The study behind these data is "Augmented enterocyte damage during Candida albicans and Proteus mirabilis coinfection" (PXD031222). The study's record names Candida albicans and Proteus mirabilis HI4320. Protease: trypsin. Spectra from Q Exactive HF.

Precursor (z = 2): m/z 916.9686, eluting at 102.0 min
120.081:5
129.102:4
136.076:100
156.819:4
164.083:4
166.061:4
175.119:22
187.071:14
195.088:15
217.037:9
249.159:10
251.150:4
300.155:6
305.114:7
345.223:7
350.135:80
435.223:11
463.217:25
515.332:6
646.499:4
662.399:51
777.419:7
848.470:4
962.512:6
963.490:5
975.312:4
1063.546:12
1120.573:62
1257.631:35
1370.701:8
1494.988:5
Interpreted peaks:
175.119	y(1)
345.223	y(3)
515.332	y(5)
662.399	y(6)
777.419	y(7)
848.470	y(8)
962.512	y(9)
1063.546	y(10)
1120.573	y(11)
1257.631	y(12)
1370.701	y(13)
187.071	b(2)
350.135	b(3)
463.217	b(4)
435.223	a(4)
195.088	int(HG)
251.150	int(IH)
120.081	imm F
136.076	imm Y
Best match: GEYLIHGTNADFGIGLR [99%]
Chemical formula: C82H125N23O25
Theoretical neutral mass: 1831.9217 Da
Precursor mass error: +0.5 ppm
Intensity explained: 88%
Protein match: Peptidoglycan-binding protein (PMI1410, B4EX45)
Location: 188-204
Measured neutral mass: 1831.923 Da
Residues whose order the peaks leave open: G1-E2, G13-I14, G15-L16